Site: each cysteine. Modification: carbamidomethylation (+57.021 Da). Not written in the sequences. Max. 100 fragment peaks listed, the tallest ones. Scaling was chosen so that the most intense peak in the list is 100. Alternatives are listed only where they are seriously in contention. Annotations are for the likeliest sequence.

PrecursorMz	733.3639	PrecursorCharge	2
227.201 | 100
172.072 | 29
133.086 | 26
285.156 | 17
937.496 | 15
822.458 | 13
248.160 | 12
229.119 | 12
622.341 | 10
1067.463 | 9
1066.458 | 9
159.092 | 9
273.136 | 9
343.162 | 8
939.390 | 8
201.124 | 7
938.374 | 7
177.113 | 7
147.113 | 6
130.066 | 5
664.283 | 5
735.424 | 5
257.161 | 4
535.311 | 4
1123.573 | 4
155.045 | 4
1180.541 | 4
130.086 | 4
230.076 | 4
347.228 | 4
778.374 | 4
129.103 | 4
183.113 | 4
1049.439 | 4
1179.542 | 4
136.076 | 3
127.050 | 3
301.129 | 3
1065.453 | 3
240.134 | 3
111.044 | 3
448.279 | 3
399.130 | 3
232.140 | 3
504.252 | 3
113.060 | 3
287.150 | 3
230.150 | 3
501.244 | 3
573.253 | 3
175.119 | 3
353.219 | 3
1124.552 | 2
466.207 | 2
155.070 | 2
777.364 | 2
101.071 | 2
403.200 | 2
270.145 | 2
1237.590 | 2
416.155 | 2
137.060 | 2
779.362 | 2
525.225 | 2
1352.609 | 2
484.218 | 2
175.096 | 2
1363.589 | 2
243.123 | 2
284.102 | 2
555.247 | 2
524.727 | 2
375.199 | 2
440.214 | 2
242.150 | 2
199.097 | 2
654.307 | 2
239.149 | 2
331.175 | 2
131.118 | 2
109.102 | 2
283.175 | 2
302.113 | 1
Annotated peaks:
ion	m/z
y9	937.496
y8	822.458
y2	248.160
b2	229.119
y6	622.341
imm W	159.092
b3	343.162
a2	201.124
y1	147.113
y7	735.424
y5	535.311
y10	1123.573
y1-NH3	130.086
y3	347.228
y1-H2O	129.103
y4	448.279
y2-H2O	230.150
y11	1237.590
int(DNW)	416.155
Plausible peptides:
#1 LDNWDSLSSTVTK (confidence 99%)
PTMs: none; Share of listed intensity explained: 26%; Bond coverage: 11 of 12; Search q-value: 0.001; Observed mass: 1464.713 Da

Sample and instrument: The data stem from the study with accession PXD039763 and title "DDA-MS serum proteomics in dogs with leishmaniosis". The sample originates from Canis lupus familiaris. Sample details: material: serum; extract: SCX elution 100 mM NH4HCO3. The digest was prepared with trypsin. The instrument in this experiment was Q Exactive.